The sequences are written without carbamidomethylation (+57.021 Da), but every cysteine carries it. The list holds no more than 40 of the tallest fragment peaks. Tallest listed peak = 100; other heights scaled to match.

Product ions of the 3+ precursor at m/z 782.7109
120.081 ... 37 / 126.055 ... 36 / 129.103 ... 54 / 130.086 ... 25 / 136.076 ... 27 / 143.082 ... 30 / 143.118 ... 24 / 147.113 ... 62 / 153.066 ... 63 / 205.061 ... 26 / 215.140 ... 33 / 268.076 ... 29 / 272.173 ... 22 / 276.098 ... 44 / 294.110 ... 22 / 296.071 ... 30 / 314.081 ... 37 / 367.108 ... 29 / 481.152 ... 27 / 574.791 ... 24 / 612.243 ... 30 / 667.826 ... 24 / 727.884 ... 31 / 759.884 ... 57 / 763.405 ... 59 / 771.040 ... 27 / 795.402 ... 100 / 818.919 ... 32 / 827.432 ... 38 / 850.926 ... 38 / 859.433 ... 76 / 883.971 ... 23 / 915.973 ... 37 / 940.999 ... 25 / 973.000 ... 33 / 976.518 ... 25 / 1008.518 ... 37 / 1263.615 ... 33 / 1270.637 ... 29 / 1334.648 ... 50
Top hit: (+42.01)-QCANLQAAIADAEQRGEM(+15.99)ALK - long shot
Measured neutral mass: 2345.111 Da
Matched peaks:
120.081 ... 37 ? / 126.055 ... 36 ? / 129.103 ... 54 y1-H2O / 130.086 ... 25 y1-NH3 / 136.076 ... 27 ? / 143.082 ... 30 a1 / 143.118 ... 24 ? / 147.113 ... 62 y1 / 153.066 ... 63 ? / 205.061 ... 26 ? / 215.140 ... 33 ? / 268.076 ... 29 ? / 272.173 ... 22 ? / 276.098 ... 44 ? / 294.110 ... 22 ? / 296.071 ... 30 ? / 314.081 ... 37 b2-NH3 / 367.108 ... 29 ? / 481.152 ... 27 ? / 574.791 ... 24 y10 2+ / 612.243 ... 30 b5-NH3 / 667.826 ... 24 y12 2+ / 727.884 ... 31 y14-CH4SO 2+ / 759.884 ... 57 y14 2+ / 763.405 ... 59 y15-CH4SO 2+ / 771.040 ... 27 ? / 795.402 ... 100 y15 2+ / 818.919 ... 32 ? / 827.432 ... 38 y16-CH4SO 2+ / 850.926 ... 38 y16-NH3 2+ / 859.433 ... 76 y16 2+ / 883.971 ... 23 y17-CH4SO 2+ / 915.973 ... 37 y17 2+ / 940.999 ... 25 y18-CH4SO 2+ / 973.000 ... 33 y18 2+ / 976.518 ... 25 y19-CH4SO 2+ / 1008.518 ... 37 y19 2+ / 1263.615 ... 33 y11 / 1270.637 ... 29 y12-CH4SO / 1334.648 ... 50 y12

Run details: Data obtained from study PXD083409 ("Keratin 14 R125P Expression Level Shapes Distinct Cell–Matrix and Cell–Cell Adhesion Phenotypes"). Species of origin: Homo sapiens. Experimental condition: material: integrin adhesion complexes from keratinocytes; time: 72 h culture; extract: DTBP-crosslinked integrin adhesion complex isolation, in-gel trypsin digestion. Protease for the digest: trypsin. Spectra from Q Exactive HF.